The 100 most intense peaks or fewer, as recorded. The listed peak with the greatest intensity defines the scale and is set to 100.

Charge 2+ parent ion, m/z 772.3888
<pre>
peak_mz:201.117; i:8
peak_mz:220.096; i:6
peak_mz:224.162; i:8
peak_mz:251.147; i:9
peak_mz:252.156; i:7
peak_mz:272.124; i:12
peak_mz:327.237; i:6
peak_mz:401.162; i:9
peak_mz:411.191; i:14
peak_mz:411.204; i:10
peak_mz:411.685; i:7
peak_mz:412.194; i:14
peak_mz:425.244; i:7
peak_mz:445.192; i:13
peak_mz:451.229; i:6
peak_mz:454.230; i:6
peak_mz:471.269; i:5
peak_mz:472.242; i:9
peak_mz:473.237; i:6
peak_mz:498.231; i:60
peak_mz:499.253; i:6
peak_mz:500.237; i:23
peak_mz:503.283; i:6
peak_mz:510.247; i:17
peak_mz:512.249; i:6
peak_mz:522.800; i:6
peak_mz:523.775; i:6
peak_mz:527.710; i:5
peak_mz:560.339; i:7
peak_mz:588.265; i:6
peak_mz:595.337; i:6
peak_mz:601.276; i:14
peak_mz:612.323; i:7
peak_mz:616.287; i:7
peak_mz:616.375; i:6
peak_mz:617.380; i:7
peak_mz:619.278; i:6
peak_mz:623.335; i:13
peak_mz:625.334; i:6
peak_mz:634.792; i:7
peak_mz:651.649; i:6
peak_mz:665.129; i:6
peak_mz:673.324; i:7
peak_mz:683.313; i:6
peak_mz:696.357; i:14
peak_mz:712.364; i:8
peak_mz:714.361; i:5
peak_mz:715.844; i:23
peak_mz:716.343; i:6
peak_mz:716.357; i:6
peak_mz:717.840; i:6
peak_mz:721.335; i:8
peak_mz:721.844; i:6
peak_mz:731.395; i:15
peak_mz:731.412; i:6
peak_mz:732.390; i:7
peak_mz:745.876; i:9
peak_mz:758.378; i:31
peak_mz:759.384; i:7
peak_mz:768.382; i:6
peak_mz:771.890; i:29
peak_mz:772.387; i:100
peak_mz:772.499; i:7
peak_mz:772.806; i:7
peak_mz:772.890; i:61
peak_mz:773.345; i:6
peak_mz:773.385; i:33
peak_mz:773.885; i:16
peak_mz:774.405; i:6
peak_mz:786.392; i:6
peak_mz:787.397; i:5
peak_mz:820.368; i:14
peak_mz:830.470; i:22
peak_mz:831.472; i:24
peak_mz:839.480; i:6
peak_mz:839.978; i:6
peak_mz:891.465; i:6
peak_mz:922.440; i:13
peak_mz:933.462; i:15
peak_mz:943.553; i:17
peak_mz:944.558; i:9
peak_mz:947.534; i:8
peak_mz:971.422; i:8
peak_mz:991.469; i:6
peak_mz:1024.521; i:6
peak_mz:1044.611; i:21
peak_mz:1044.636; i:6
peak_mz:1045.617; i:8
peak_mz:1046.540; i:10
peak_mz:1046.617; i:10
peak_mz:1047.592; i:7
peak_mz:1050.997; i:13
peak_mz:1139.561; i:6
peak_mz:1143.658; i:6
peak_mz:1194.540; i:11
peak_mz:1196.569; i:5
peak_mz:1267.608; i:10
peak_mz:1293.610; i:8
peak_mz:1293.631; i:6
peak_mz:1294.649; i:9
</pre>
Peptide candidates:
* IHVC[Carbamidomethyl]LYFISPTGH, probability 99%
Formula: C72H106N18O18S | Calculated monoisotopic mass: 1542.7653 Da | Precursor mass error: -1.5 ppm | Backbone bonds with an ion: 9 of 12 | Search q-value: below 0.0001 | Precursor neutral mass: 1542.763 Da | Specificity: one end was not made by the enzyme | Stretches of unproven order: P10-H13
What each peak is:
- y4, 411.204
- y5, 498.231
- y7, 758.378
- y10, 1194.540
- y11, 1293.631
- y12 2+, 715.844
- b2, 251.147
- b4, 510.247
- b5, 623.335
- b6, 786.392
- b7, 933.462
- b8, 1046.540
- b8 2+, 523.775
- b6-H2O, 768.382
- a5, 595.337
- parent 2+, 772.387
- y12 2+ M+1, 716.343
- y7 M+1, 759.384
- parent 2+ M+1, 772.890
- parent 2+ M+2, 773.385
- parent 2+ M+3, 773.885
- b6 M+1, 787.397

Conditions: This one is from Homo sapiens. The sample: material: esophagogastric junction tissue. Proteins were proteolysed with trypsin. What were the spectra measured on? autoflex.